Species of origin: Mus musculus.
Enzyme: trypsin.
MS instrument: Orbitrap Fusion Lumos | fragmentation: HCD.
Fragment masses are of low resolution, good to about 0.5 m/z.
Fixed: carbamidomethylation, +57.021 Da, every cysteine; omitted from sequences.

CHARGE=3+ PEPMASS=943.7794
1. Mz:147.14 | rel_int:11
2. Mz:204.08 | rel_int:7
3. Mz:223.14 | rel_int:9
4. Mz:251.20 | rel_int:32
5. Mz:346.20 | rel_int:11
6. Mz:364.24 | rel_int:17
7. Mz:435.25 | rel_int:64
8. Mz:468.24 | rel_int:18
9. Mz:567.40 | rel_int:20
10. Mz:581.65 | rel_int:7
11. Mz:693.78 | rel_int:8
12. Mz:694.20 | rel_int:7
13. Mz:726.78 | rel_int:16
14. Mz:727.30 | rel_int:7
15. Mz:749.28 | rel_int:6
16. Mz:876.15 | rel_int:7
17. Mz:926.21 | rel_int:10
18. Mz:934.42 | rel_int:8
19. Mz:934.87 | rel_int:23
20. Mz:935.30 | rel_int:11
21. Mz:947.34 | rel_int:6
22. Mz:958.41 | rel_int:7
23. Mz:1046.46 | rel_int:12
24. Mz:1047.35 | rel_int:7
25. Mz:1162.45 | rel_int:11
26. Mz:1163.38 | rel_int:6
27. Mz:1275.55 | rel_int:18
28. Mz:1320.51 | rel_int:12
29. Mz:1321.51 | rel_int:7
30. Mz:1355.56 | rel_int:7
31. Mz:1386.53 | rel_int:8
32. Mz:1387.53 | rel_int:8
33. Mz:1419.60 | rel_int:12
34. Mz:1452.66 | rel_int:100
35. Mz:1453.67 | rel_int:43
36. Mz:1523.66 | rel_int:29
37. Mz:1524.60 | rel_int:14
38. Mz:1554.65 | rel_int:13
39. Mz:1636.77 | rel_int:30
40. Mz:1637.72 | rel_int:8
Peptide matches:
* ATREDEEM[+15.9949]LALPAPAEAAAESENLER: low
Measured neutral mass: 2828.316 Da
Marked peaks: b10²⁺ (581.65) | y13²⁺ (693.78) | y7 (876.15) | y18²⁺ (926.21) | y8 (947.34) | b10 (1162.45) | b10 M+1 (1163.38) | b11 (1275.55) | y24-NH3²⁺ or y24-H2O²⁺ (1320.51) | b12-NH3 (1355.56) | y13 (1386.53) | y13 M+1 (1387.53) | b14-NH3 (1523.66) | b14-NH3 M+1 (1524.60) | y15 (1554.65)